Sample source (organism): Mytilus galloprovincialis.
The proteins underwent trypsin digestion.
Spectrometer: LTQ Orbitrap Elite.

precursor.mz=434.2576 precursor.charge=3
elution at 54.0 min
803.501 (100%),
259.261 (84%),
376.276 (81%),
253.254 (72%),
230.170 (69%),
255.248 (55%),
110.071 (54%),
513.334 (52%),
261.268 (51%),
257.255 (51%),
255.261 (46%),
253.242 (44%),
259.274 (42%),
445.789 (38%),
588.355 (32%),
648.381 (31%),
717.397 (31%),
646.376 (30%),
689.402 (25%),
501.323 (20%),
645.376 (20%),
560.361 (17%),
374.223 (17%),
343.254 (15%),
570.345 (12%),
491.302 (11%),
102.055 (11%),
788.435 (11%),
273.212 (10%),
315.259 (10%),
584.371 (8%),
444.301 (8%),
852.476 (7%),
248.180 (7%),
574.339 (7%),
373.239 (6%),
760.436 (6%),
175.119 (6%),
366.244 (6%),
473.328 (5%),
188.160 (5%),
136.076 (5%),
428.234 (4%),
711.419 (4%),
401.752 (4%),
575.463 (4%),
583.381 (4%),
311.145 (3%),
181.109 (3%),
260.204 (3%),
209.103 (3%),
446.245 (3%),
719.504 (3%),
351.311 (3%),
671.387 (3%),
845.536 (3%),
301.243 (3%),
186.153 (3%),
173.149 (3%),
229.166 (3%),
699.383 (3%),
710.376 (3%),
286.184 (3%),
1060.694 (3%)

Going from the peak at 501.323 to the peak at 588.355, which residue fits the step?
The observed gap, 87.032, agrees with the residue mass of serine (S), 87.032.

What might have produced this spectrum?
(tmt)-LTGSEAHK(tmt) (confident)

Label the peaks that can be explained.
102.055 E immonium, 110.071 H immonium, 230.170 tag ion, 315.259 a1+, 343.254 b1+, 376.276 y1+, 444.301 b2+, 473.328 a3+, 501.323 b3+, 513.334 y2+, 560.361 a4+, 570.345 b4-H2O+, 584.371 y3+, 588.355 b4+, 689.402 a5+, 699.383 b5-H2O+, 717.397 b5+, 760.436 a6+, 788.435 b6+

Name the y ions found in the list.
y1, y2 and y3.

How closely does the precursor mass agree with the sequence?
Taking 434.2590 as the calculated m/z, the error equals -3.3 ppm.

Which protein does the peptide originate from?
T-complex protein 1 subunit epsilon (MGAL_10B076912, A0A8B6BGH3), residues 28 to 35.

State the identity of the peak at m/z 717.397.
The peak at m/z 717.397 is the ion b5+, which here means the first 5 residues (LTGSE), charge 1+.